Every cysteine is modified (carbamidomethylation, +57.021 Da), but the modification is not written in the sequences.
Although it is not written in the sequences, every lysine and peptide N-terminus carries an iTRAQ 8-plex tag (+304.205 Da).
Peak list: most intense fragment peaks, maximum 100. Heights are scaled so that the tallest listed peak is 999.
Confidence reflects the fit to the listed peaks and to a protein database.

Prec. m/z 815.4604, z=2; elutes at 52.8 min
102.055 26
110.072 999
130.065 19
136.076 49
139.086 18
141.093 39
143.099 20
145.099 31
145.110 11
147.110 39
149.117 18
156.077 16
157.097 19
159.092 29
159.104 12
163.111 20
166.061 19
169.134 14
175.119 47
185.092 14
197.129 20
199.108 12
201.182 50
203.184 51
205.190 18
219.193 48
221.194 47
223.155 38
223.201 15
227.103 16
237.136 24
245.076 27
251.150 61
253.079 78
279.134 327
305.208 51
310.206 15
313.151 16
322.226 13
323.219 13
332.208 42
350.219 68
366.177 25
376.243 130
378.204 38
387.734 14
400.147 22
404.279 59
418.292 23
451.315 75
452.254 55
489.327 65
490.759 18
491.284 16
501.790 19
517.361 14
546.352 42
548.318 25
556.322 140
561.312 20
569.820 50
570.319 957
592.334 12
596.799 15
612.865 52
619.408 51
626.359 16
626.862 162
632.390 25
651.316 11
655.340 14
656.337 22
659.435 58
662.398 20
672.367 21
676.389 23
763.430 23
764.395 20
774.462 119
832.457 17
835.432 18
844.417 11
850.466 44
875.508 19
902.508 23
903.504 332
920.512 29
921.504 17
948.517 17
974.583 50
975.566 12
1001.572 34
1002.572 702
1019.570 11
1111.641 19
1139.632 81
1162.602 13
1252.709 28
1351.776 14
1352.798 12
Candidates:
1) ALGLDEVHLVPY [confident]
Calculated monoisotopic mass: 1628.9081 Da
Explained intensity: 71%
Cleavages seen: 10 of 11
Source protein: Aminopeptidase NAALADL1 (C7M84_003070, A0A423TP75)
Position in protein: 83-94
Organism: Penaeus vannamei
Stretches of unproven order: P11-Y12
What each peak is:
m/z 279.134: y2
m/z 378.204: y3
m/z 491.284: y4
m/z 376.243: b1
m/z 489.327: b2
m/z 546.352: b3
m/z 659.435: b4
m/z 774.462: b5
m/z 903.504: b6
m/z 1002.572: b7
m/z 1139.632: b8
m/z 570.319: b8^2
m/z 1252.709: b9
m/z 626.862: b9^2
m/z 1351.776: b10
m/z 676.389: b10^2
m/z 561.312: b8-H2O^2
m/z 875.508: a6
m/z 974.583: a7
m/z 1111.641: a8
m/z 169.134: internal VP-CO
m/z 197.129: internal VP
m/z 223.155: internal HL-CO
m/z 237.136: internal VH
m/z 245.076: internal DE
m/z 251.150: internal HL
m/z 350.219: internal VHL
m/z 366.177: internal EVH
m/z 102.055: immonium E
m/z 110.072: immonium H
m/z 136.076: immonium Y
m/z 305.208: intact tag

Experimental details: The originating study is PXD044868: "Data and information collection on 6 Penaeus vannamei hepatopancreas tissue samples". The specimen is from Penaeus vannamei. The sample: material: hepatopancreas; treatment: white spot syndrome virus infection; time: 12 h post infection. For digestion, trypsin was used. Run on Q Exactive HF.